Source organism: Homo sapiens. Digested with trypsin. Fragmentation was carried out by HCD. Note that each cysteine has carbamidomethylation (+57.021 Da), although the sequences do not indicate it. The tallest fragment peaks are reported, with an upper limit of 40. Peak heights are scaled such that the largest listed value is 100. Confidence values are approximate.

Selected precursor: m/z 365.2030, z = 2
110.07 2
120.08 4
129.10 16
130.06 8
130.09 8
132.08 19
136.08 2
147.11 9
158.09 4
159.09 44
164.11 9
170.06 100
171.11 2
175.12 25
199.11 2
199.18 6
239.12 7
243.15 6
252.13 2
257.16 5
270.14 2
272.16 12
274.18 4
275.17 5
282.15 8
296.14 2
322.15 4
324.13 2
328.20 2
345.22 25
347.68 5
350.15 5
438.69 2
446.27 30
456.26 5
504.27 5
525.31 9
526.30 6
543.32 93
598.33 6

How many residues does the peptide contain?
Length: 6 residues.

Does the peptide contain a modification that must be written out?
No, none.

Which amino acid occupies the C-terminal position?
Arginine [R].

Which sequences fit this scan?
1) WPTAVR (99%)

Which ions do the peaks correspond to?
[(175.12, "y1"), (274.18, "y2"), (345.22, "y3"), (446.27, "y4"), (543.32, "y5"), (272.16, "y5 2+"), (158.09, "y1-NH3"), (257.16, "y2-NH3"), (328.20, "y3-NH3"), (525.31, "y5-H2O"), (171.11, "internal AV"), (199.11, "internal PT"), (252.13, "internal PTA-H2O"), (270.14, "internal PTA"), (159.09, "immonium W")]

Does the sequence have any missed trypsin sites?
No.

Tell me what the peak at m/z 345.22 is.
m/z 345.22: y3, the last 3 residues (AVR), charge 1+.

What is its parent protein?
Leucine--tRNA ligase, cytoplasmic (LARS1, Q9P2J5), residues 700 to 705.

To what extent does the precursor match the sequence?
Calc. m/z 365.2058, error -7.5 ppm.